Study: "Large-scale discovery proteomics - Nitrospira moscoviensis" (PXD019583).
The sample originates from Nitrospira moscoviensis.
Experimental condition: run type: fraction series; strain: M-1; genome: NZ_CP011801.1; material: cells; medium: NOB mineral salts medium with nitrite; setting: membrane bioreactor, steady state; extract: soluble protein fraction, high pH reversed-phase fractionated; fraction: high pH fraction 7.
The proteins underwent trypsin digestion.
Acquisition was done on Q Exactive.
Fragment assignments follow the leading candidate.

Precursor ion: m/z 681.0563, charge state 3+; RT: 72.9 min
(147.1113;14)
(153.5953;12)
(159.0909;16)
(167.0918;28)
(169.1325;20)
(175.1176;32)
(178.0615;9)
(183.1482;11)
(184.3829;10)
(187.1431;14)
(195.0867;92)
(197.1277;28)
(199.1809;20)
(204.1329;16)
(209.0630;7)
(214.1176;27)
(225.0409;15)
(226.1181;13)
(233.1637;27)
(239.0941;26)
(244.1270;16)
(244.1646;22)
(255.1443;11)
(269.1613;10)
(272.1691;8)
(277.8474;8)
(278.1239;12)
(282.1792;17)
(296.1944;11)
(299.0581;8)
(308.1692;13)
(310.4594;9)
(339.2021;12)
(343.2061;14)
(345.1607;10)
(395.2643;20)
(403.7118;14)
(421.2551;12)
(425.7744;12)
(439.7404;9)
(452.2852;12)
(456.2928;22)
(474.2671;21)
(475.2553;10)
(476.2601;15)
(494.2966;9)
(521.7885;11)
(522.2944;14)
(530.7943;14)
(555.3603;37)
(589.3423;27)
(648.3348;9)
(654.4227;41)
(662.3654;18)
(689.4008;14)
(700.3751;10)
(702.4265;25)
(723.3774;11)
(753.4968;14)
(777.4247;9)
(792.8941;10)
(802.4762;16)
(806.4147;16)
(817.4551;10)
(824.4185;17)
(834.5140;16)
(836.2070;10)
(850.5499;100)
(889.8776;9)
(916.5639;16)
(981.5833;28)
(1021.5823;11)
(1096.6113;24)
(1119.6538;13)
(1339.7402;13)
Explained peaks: 175.1176 (y(1) +R) | 272.1691 (y(2) +P) | 343.2061 (y(3) +A) | 456.2928 (y(4) +L) | 555.3603 (y(5) +V) | 654.4227 (y(6) +V) | 753.4968 (y(7) +V) | 850.5499 (y(8) +P) | 425.7744 (y(8) 2+) | 981.5833 (y(9) +M) | 1096.6113 (y(10) +D) | 1339.7402 (y(12) +DK) | 195.0867 (b(2) +HG) | 476.2601 (b(5) +PIA) | 589.3423 (b(6) +L) | 702.4265 (b(7) +I) | 817.4551 (b(8) +D) | 530.7943 (b(10) 2+ +KD) | 255.1443 (y(2)-NH3) | 521.7885 (b(10)-H2O 2+) | 167.0918 (a(2)) | 169.1325 (PV-CO internal) | 197.1277 (PV internal) | 244.1270 (DK internal) | 282.1792 (PIA internal) | 296.1944 (PVV internal) | 339.2021 (GPIA internal) | 395.2643 (PIAL internal)
Best match: HGPIALIDKDMPVVVLAPR
Probability: 99%
Modified residues: none; Molecular formula: C93H157N25O24S; Explained intensity: 53%; Backbone bonds with an ion: 15 of 18; Organism: Nitrospira moscoviensis; Observed mass: 2040.147 Da; Order not fixed by the main ion series: H1-G2, P3-A5